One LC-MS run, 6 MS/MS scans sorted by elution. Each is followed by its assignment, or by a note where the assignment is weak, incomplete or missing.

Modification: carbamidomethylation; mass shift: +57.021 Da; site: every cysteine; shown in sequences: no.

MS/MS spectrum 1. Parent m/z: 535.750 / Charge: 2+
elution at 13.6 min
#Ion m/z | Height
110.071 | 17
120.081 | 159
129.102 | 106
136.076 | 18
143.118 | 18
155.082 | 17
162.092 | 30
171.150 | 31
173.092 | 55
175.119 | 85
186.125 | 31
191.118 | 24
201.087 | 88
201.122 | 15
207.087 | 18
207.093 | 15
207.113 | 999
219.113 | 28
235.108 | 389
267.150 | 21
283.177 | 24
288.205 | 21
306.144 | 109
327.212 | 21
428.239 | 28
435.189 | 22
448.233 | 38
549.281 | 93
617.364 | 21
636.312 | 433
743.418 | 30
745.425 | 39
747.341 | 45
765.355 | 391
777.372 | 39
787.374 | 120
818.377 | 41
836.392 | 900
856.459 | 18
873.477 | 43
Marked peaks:
- 120.081: immonium F
- 173.092: internal-AE-CO
- 175.119: y1
- 191.118: internal-FA-CO
- 201.087: internal-AE
- 207.113: a2
- 219.113: internal-FA
- 235.108: b2
- 288.205: y2
- 306.144: b3
- 435.189: b4
- 448.233: y3
- 549.281: y4
- 636.312: y5
- 747.341: y6-H2O
- 765.355: y6
- 818.377: y7-H2O
- 836.392: y7
Suggested sequence: SFAESTCIR (99%)
Chemical formula: C44H71N13O16S | Order not shown by the fragments: S1-F2

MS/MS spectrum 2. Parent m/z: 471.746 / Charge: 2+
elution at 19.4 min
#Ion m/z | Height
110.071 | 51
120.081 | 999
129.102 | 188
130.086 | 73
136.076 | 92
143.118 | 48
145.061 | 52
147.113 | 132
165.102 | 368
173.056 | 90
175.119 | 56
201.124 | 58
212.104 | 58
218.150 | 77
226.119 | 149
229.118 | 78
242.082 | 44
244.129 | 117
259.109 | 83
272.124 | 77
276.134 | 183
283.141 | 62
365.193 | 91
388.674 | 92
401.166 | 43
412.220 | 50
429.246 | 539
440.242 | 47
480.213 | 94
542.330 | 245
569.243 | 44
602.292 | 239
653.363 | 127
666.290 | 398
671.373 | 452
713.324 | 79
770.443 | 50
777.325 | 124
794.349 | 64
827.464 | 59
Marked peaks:
- 129.102: y1-H2O
- 130.086: y1-NH3
- 145.061: a2
- 147.113: y1
- 173.056: b2
- 201.124: y2-NH3
- 218.150: y2
- 244.129: a3
- 272.124: b3
- 283.141: internal-PNA
- 401.166: b4
- 412.220: y4-NH3
- 429.246: y4
- 542.330: y5
- 653.363: y6-H2O
- 671.373: y6
- 770.443: y7
- 827.464: y8
Suggested sequence: DGVELPNAK (99%)
Chemical formula: C40H67N11O15 | Order not shown by the fragments: P6-N7

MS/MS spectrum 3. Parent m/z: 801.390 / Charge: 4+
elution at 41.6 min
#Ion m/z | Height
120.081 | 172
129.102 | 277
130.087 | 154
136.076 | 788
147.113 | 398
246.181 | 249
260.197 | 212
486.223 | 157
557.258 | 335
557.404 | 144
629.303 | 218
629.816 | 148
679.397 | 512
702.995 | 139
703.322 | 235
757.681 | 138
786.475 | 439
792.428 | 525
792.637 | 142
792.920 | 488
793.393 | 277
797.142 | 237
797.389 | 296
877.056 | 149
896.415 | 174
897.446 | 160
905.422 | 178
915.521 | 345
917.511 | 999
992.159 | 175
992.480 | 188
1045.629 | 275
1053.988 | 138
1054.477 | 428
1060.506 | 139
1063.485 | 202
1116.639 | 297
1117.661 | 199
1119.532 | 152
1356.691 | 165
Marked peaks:
- 120.081: immonium F
- 129.102: y1-H2O
- 130.087: y1-NH3
- 136.076: immonium Y
- 147.113: y1
- 260.197: y2
- 486.223: internal-HNHP
- 557.404: y5
- 786.475: y7
- 797.142: parent-NH3⁴⁺
- 797.389: y14-NH3²⁺
- 915.521: y8
- 1053.988: b18-H2O²⁺
- 1054.477: b18-NH3²⁺
Suggested sequence: QTFDIVEHHNHPHFSPSNYENDIALIK (60%); else another sequence or form (40%)

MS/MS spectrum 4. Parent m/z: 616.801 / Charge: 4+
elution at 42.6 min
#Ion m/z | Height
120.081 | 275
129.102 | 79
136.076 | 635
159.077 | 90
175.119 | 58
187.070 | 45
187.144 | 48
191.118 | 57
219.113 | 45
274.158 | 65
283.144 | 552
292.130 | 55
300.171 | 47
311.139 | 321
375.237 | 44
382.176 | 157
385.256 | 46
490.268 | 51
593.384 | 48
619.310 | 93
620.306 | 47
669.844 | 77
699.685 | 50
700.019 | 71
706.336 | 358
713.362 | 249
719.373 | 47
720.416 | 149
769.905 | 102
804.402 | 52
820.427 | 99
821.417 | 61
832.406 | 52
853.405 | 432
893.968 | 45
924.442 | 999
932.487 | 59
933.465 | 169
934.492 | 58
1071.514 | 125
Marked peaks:
- 120.081: immonium F
- 136.076: immonium Y
- 159.077: a2
- 175.119: y1
- 187.070: b2
- 385.256: y3
- 669.844: y11²⁺
- 713.362: y12²⁺
- 720.416: y6
- 769.905: y13²⁺
- 820.427: y14²⁺
- 893.968: y15²⁺
Suggested sequence: DAYQEAFTISTEEMKPTHPIR (99%)
Chemical formula: C108H166N28O36S | Organism: Scophthalmus maximus | Order not shown by the fragments: D1-A2, Y3-A6, T11-K15, P16-H18, P19-I20

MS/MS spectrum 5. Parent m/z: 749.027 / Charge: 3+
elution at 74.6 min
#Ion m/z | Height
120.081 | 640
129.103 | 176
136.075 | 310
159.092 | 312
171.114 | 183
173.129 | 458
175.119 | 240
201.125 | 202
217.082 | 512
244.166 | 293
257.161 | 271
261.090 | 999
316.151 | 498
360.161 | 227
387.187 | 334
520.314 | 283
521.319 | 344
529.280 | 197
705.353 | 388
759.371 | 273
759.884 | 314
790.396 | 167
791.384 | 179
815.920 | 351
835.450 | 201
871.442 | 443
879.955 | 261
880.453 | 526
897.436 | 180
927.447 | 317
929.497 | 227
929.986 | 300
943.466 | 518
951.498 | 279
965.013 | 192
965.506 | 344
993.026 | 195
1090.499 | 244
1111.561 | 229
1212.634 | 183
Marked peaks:
- 120.081: immonium F
- 129.103: y1-H2O
- 244.166: y2
- 261.090: b2
- 316.151: internal-VSE
- 360.161: b3
- 705.353: y14²⁺
- 943.466: y18²⁺
Suggested sequence: [+42.0106]-AM[+15.9949]VSEFLGQLTLSHGGGEEPK (60%); else another sequence or form (40%)

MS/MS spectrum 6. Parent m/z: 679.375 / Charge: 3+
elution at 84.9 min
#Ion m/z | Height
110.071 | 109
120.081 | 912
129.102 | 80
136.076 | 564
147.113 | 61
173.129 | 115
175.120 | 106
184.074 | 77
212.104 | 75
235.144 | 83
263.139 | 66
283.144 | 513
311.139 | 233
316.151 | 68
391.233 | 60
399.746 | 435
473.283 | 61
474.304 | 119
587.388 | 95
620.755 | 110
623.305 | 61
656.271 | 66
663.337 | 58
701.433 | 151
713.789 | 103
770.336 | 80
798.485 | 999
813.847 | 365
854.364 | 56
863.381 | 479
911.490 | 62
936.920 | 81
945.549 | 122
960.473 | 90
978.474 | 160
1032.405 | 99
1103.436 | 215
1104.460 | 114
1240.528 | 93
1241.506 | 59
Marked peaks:
- 120.081: immonium F
- 136.076: immonium Y
- 175.120: y1
- 212.104: internal-PN
- 235.144: a2
- 263.139: b2
- 316.151: internal-LSD
- 391.233: y7-NH3²⁺
- 399.746: y7²⁺
- 473.283: y8²⁺
- 474.304: y4
- 587.388: y5
- 663.337: b6
- 701.433: y6
- 798.485: y7
- 945.549: y8
- 960.473: b9-H2O
- 978.474: b9
Suggested sequence: VYGLETLSDLFPNLTVVR (99%)
Chemical formula: C94H150N22O28 | Organism: Scophthalmus maximus | Order not shown by the fragments: V1-Y2, G3-T6, L7-D9, T15-V17

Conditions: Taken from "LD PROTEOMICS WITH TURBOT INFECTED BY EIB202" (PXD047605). The origin of the sample is Scophthalmus maximus. The sample: material: liver lipid droplets; time: 48 hours post-injection; treatment: PBS injection (control). Enzymatic digestion was performed using trypsin. Instrument = Q Exactive HF; fragmentation = HCD.